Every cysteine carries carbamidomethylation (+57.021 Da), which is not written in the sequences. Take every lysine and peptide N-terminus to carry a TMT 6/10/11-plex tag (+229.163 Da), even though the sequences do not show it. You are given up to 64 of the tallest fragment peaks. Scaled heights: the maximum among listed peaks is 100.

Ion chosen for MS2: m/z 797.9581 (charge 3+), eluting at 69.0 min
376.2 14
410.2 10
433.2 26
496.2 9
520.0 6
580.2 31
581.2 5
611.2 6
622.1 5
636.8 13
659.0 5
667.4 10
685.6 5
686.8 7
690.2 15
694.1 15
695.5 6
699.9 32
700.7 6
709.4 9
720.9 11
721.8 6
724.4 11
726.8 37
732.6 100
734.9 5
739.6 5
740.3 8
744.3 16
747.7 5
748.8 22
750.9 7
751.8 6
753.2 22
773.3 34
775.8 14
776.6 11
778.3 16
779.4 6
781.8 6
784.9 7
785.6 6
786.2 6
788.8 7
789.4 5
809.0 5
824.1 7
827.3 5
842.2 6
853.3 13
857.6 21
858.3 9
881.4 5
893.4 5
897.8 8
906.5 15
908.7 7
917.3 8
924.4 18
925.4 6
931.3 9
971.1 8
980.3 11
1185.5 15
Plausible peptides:
* FPTDYAS(ph)T(ph)S(ph)EDEFGSNR (confidence 95%)
Mods: phosphorylation on S7, phosphorylation on T8 and phosphorylation on S9
Chemical formula: C90[13C]4H138N22[15N]O44P3
Intensity explained: 31%
Bonds covered: 9 of 16
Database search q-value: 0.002
Source protein: Centrosomal protein of 170 kDa (CEP170, Q5SW79)
Residues: 1233-1249
Residues the ladder does not order: F1-D4, S7-T8, S9-E10, S15-R17
Explained peaks:
376.2	y3
433.2	y4
580.2	y5
581.2	y5 13C
636.8	b8++
685.6	y11-H3PO4++
690.2	b4
709.4	y6
734.9	y11++
775.8	b10-H2O++
784.9	b10++
853.3	b5
857.6	b12-H3PO4++
897.8	b12-H2O++
906.5	b6-H2O or b12++
924.4	b6
925.4	b6 13C
931.3	b13-H3PO4++
980.3	b13++

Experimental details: The sample under study is from Homo sapiens. The study examines how short (3 h) amino acid withdrawal remodels the phosphoproteome of cytosolic and nuclear fractions of HEK293T cells. Fractionated samples from fed and starved cells were combined by TMT labelling, enriched for phosphopeptides and split into high-pH fractions. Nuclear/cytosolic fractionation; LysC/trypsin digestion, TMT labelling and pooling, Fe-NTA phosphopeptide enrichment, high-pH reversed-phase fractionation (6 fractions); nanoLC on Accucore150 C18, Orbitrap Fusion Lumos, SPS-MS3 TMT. Recorded for this sample: strain: HEK293T; material: cells; extract: phosphopeptide enrichment (Fe-NTA); fraction: 3. Proteolysis was carried out with trypsin. Mass spectrometer: Orbitrap Fusion Lumos. Fragmentation method: CID. Fragment m/z values are accurate only to about 0.5.